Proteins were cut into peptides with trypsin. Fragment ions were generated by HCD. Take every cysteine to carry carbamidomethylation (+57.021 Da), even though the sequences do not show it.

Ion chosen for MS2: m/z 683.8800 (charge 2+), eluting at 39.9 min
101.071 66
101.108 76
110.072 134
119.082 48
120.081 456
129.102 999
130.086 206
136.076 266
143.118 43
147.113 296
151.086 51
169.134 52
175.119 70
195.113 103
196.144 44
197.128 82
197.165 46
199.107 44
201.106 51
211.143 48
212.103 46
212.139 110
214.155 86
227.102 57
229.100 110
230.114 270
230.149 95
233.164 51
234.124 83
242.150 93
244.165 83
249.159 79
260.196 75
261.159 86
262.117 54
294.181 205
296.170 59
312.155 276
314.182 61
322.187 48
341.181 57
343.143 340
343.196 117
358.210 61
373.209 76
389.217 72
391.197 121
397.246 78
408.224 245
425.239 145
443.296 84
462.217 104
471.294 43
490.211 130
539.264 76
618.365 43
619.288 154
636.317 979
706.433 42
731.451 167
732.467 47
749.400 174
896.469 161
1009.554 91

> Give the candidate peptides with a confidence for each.
KTQIFLPMNFK (very strong, 99%)

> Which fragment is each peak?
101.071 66 immonium Q
101.108 76 a1
110.072 134 ?
119.082 48 ?
120.081 456 immonium F
129.102 999 y1-H2O
130.086 206 y1-NH3
136.076 266 ?
143.118 43 ?
147.113 296 y1
151.086 51 ?
169.134 52 ?
175.119 70 ?
195.113 103 ?
196.144 44 ?
197.128 82 ?
197.165 46 ?
199.107 44 ?
201.106 51 internal PM-CO
211.143 48 internal LP
212.103 46 internal TQ-H2O
212.139 110 b2-H2O
214.155 86 internal QI-CO
227.102 57 ?
229.100 110 internal PM
230.114 270 internal TQ
230.149 95 b2
233.164 51 internal IF-CO
234.124 83 internal NF-CO
242.150 93 internal QI
244.165 83 ?
249.159 79 ?
260.196 75 ?
261.159 86 internal IF
262.117 54 internal NF
294.181 205 y2
296.170 59 ?
312.155 276 ?
314.182 61 ?
322.187 48 ?
341.181 57 b3-NH3
343.143 340 internal PMN
343.196 117 internal TQI
358.210 61 b3
373.209 76 ?
389.217 72 internal QIF
391.197 121 y3-NH3
397.246 78 ?
408.224 245 y3
425.239 145 ?
443.296 84 a4
462.217 104 ?
471.294 43 b4
490.211 130 internal PMNF
539.264 76 y4
618.365 43 b5
619.288 154 y5-NH3
636.317 979 y5
706.433 42 ?
731.451 167 b6
732.467 47 ?
749.400 174 y6
896.469 161 y7
1009.554 91 y8

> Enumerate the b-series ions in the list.
b2, b3, b4, b5 and b6.

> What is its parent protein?
Ecto-ADP-ribosyltransferase 3 (ART3, Q13508), residues 81 to 91.

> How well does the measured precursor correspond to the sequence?
The computed m/z is 683.8812; the error is therefore -1.8 ppm.